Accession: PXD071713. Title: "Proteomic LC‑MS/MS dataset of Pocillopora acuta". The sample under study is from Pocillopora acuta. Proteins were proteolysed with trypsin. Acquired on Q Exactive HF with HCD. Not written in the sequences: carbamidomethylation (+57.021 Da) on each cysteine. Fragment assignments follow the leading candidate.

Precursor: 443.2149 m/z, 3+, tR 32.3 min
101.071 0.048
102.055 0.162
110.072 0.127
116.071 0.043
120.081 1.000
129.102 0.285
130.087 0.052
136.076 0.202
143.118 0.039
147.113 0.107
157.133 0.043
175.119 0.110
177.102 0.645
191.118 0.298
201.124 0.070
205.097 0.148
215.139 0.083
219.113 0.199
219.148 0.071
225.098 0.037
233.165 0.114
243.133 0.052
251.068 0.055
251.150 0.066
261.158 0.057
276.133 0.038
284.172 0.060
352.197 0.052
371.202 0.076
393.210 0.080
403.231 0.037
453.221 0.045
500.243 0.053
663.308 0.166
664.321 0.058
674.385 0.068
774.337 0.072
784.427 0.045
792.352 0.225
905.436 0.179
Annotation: y1 = 147.11, y2 = 284.17, y3 = 371.20, y4 = 500.24, y5 = 663.31, y6 = 792.35, y7 = 905.44, y7²⁺ = 453.22, b2 = 205.10, b3 = 276.13, y1-H2O = 129.10, y1-NH3 = 130.09, y6-H2O = 774.34, a2 = 177.10, precursor²⁺ = 664.32, internal FA-CO = 191.12, internal LE-CO = 215.14, internal FA = 219.11, internal SH = 225.10, internal FL-CO = 233.17, internal LE = 243.13, internal FL = 261.16, E immonium = 102.06, H immonium = 110.07, F immonium = 120.08, Y immonium = 136.08
Possible sequences:
- GFAFLEYESHK (prob. 0.99)
Modifications: none
Monoisotopic mass: 1326.6245 Da
Mass error: -1.2 ppm
Precursor neutral mass: 1326.623 Da